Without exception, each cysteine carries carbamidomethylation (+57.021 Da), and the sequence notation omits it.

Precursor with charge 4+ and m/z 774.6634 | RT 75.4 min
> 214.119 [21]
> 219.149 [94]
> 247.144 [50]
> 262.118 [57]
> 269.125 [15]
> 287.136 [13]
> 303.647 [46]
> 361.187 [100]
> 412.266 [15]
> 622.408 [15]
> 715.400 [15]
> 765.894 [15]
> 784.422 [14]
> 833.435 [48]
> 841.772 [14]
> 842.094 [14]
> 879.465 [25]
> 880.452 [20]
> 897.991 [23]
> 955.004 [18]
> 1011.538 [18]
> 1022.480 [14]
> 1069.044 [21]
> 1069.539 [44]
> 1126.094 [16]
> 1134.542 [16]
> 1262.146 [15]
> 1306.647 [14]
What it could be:
  VFNVLGDTIDLDKPFAEDAERQPIHKK 0.90
Modifications: none; Formula: C139H219N37O43; Precursor mass error: +5.1 ppm; Share of listed intensity explained: 74%; Bond coverage: 11 of 26; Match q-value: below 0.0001; Neutral mass: 3094.624 Da; Order taken from the database: V1-F2, G6-D7, T8-I9, D12-K13, P14-Q22, P23-I24, H25-K27
Peak annotations: [(361.19, "b3"), (219.15, "a2"), (262.12, "FN internal"), (247.14, "b2"), (833.44, "y14^2"), (1069.54, "y18^2 13C"), (879.47, "y23^3"), (1069.04, "y18^2"), (214.12, "NV internal"), (1011.54, "y17^2"), (955.00, "y16^2"), (412.27, "y3"), (1262.15, "y22^2"), (622.41, "y5"), (841.77, "y22^3"), (1022.48, "b19-NH3^2"), (784.42, "y20^3")]

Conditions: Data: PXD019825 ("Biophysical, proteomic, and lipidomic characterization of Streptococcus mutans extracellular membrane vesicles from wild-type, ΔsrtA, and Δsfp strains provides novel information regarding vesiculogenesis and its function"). The specimen is from Streptococcus mutans serotype C. Experimental condition: material: cytoplasmic membrane; medium: Terleckyj defined medium; genotype: srtA deletion. Proteolytic enzyme: trypsin. The data come from Q Exactive HF.